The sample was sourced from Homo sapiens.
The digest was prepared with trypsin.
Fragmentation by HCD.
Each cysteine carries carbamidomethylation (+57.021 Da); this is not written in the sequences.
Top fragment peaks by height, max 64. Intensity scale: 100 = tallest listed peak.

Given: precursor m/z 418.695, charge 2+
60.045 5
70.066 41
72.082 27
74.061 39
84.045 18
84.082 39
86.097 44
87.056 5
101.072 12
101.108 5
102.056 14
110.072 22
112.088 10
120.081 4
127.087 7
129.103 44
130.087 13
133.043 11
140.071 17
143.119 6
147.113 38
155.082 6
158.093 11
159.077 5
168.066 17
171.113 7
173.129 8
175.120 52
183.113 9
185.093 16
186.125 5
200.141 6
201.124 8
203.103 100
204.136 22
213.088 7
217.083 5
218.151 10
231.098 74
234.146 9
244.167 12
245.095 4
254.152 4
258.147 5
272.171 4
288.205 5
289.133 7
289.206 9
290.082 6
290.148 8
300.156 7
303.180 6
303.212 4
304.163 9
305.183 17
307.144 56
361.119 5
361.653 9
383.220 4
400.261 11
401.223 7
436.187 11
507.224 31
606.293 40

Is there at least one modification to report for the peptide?
Nope.

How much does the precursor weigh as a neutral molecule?
M = (m/z − 1.00728) × 2 = 835.375 Da.

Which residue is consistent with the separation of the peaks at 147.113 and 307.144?
The interval measures 160.031 and matches cysteine (C) with carbamidomethylation, residue mass 160.031.

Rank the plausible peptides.
TEVAECK
ID confidence: secure, 99%

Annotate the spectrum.
- 72.08: immonium V
- 74.06: a1
- 84.05: immonium E-H2O
- 84.08: immonium K-NH3
- 101.11: immonium K
- 102.06: immonium E
- 129.10: y1-H2O
- 130.09: y1-NH3
- 133.04: immonium C(cam)
- 143.12: internal VA-CO
- 147.11: y1
- 171.11: internal VA
- 203.10: a2
- 213.09: b2-H2O
- 231.10: b2
- 289.13: y2-H2O
- 290.08: internal EC
- 300.16: internal EVA
- 307.14: y2
- 361.12: internal AEC
- 436.19: y3
- 507.22: y4
- 606.29: y5

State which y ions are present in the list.
y1, y2, y3, y4 and y5.

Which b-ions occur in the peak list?
b2.